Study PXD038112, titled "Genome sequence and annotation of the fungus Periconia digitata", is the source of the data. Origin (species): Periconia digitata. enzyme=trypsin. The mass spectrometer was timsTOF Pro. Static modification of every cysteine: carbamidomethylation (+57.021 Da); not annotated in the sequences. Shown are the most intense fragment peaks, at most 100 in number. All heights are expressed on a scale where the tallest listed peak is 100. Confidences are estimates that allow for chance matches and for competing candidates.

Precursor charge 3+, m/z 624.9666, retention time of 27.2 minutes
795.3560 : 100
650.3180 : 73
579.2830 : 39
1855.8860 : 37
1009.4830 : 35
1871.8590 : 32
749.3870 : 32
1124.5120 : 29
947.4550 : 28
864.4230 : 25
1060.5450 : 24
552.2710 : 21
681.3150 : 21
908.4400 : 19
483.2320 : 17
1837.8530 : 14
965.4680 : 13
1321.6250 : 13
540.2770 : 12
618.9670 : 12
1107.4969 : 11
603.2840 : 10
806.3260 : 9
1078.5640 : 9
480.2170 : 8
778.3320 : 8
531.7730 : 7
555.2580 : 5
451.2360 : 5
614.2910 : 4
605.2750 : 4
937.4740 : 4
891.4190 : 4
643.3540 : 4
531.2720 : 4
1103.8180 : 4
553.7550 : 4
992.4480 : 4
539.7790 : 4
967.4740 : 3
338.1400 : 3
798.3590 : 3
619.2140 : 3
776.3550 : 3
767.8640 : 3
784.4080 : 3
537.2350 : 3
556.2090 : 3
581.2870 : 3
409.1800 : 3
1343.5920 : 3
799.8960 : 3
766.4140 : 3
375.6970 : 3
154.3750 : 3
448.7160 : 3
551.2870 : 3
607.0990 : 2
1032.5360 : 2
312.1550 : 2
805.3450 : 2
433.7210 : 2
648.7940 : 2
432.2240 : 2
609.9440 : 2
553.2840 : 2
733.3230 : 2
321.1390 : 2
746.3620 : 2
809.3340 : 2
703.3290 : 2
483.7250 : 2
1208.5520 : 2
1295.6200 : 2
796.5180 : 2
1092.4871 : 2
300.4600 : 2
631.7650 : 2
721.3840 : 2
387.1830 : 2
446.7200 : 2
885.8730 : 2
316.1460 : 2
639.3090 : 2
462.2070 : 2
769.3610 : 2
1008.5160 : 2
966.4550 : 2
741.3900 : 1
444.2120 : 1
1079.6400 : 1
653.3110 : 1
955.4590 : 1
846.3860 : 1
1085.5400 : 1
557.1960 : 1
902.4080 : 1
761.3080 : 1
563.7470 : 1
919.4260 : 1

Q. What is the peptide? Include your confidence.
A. HEAAAVAVDTLNETEFR
Certainty: confident, 99%

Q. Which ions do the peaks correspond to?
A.
  316.1460 int. VDT
  338.1400 b3
  387.1830 int. AVDT
  409.1800 b4
  462.2070 b5-H2O
  480.2170 b5
  483.2320 b10(2+)
  539.7790 b11(2+)
  551.2870 a6
  552.2710 y4
  553.7550 y9-H2O(2+)
  579.2830 b6
  603.2840 y10-H2O(2+)
  618.9670 precursor-H2O(3+)
  639.3090 y11-NH3(2+)
  650.3180 b7
  681.3150 y5
  703.3290 b14-NH3(2+)
  749.3870 b8
  776.3550 b15(2+)
  778.3320 y6-NH3
  795.3560 y6
  864.4230 b9
  891.4190 y7-NH3
  908.4400 y7
  947.4550 b10-H2O
  965.4680 b10
  992.4480 y8-NH3
  1009.4830 y8
  1060.5450 b11-H2O
  1107.4969 y9-NH3
  1124.5120 y9
  1321.6250 b13

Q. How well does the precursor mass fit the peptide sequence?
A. By calculation the m/z is 624.9744, which means an error of -12.5 ppm.

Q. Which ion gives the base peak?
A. m/z 795.3560 is y6: the last 6 residues (NETEFR), charge 1+.